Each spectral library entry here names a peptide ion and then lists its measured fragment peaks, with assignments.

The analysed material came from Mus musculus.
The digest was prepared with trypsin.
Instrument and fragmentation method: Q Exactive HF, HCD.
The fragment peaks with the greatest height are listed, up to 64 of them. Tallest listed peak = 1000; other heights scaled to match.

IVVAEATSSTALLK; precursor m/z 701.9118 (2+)
- [101.072, 120]
- [102.055, 97] imm. E
- [110.072, 94]
- [120.081, 331]
- [129.102, 295] y1-18
- [130.086, 201] y1-17
- [136.076, 174]
- [143.118, 131]
- [147.113, 399] y1
- [159.077, 101]
- [159.092, 164]
- [171.113, 209]
- [175.119, 89]
- [177.102, 251]
- [183.113, 94]
- [185.165, 842] a2
- [187.071, 120]
- [187.145, 103]
- [205.098, 92]
- [213.160, 1000] b2
- [214.119, 130]
- [215.139, 134]
- [216.379, 562]
- [226.119, 101]
- [228.134, 613]
- [260.196, 152] y2
- [300.155, 187] internal VAE
- [301.338, 139]
- [303.214, 346]
- [312.228, 261] b3
- [327.203, 162]
- [371.192, 101] internal VAEA
- [414.188, 111]
- [441.178, 102]
- [442.183, 237]
- [569.959, 100]
- [572.335, 167]
- [588.288, 288]
- [598.277, 111]
- [602.315, 224]
- [602.647, 249]
- [615.282, 114]
- [616.286, 721]
- [683.375, 149]
- [684.350, 145]
- [688.386, 92]
- [719.435, 154] y7
- [820.477, 320] y8
- [854.437, 105]
- [877.436, 107]
- [891.514, 429] y9
- [893.966, 127]
- [894.456, 92]
- [902.962, 185]
- [903.470, 249]
- [943.494, 182]
- [962.429, 287]
- [1000.529, 124]
- [1020.557, 267] y10
- [1075.515, 207]
- [1091.595, 516] y11
- [1175.594, 89]
- [1190.666, 376] y12
- [1219.675, 91]
Confidence: firm